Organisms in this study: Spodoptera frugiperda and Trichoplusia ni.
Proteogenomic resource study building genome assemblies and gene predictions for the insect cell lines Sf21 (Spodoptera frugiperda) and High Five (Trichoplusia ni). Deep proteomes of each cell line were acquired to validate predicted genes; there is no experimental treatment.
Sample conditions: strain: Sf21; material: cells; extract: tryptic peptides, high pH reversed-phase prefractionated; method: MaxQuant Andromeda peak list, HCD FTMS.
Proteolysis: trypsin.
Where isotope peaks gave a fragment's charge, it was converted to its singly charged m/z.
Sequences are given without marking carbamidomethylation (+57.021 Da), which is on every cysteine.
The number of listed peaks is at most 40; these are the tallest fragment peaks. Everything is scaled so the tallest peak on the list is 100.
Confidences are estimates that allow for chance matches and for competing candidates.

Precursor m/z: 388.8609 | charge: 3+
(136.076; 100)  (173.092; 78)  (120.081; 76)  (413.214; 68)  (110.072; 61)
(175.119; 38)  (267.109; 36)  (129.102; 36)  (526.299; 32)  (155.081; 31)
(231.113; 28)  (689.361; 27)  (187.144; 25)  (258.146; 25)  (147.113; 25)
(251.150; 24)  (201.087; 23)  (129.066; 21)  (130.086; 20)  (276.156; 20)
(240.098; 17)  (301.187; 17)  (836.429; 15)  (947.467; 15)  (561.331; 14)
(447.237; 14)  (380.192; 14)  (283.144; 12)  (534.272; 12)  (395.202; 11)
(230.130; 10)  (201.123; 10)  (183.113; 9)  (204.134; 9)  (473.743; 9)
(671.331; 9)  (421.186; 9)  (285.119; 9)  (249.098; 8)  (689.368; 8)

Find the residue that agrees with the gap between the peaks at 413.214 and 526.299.
The interval measures 113.085 and matches leucine or isoleucine (L/I), residue mass 113.084.

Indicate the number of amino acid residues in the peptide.
It contains 9 residues.

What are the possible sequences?
AEQFYLHEK - almost certain

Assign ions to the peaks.
Imm-H 110.072
Imm-F 120.081
y1-H2O 129.102
y1-NH3 130.086
Imm-Y 136.076
y1 147.113
a2 173.092
b2 201.087
HE-H2O internal 249.098
LH internal 251.150
y2-H2O 258.146
HE internal 267.109
y2 276.156
LHE internal 380.192
y3-H2O 395.202
y3 413.214
y7-H2O++ 473.743
y4 526.299
y5 689.361
y6 836.429
y7-NH3 947.467

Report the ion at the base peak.
Ion Imm-Y is the peak at m/z 136.076: the immonium ion of tyrosine.

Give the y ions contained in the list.
y1, y2, y3, y4, y5 and y6.

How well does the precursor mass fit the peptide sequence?
The mass error is -0.2 ppm, as the calculated m/z is 388.8610.